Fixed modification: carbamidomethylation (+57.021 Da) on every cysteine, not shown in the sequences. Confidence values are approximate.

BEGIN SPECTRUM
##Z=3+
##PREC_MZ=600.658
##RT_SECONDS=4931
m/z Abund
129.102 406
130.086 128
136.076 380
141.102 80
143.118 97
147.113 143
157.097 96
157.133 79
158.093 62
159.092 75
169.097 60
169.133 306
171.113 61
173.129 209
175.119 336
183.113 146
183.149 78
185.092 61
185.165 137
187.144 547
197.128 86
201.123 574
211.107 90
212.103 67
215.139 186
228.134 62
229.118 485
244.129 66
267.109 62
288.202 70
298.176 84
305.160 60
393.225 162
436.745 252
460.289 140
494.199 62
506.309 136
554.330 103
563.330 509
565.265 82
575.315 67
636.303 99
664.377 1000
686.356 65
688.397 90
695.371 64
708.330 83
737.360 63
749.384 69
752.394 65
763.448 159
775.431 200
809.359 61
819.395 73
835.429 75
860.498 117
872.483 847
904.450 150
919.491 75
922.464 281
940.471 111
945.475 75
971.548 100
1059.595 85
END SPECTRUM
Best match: TLTLHEGTSPVTGLAFR
Assignment confidence: confident, 99%
Mods: none
Calculated mass: 1798.9577 Da
Protein: Vacuolar protein sorting-associated protein 11 homolog (A0A8C4DH07)
Species: Dicentrarchus labrax
Neutral mass: 1798.952 Da
Stretches of unproven order: T1-L2, T3-L4, H5-E6, T8-S9, A15-F16
Fragment annotation:
y1	175.119
y3	393.225
y4	506.309
y5	563.330
y6	664.377
y7	763.448
y8	860.498
y13^2	686.356
b2	215.139
b6	695.371
b7	752.394
b9	940.471
y1-NH3	158.093
y2-NH3	305.160
b2-H2O	197.128
b3-H2O	298.176
b8-H2O	835.429
b9-H2O	922.464
a2	187.144
Looks chimeric with: EVVPSLDTALR [z=2] - b2 229.118, y2 288.202, y4 460.289, y5 575.315, y6 688.397, y7 775.431, y8 872.483, y9 971.548

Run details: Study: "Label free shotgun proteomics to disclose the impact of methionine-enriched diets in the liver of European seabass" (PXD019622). The sample was obtained from Dicentrarchus labrax. Cleavage enzyme: trypsin. Acquisition was done on Q Exactive.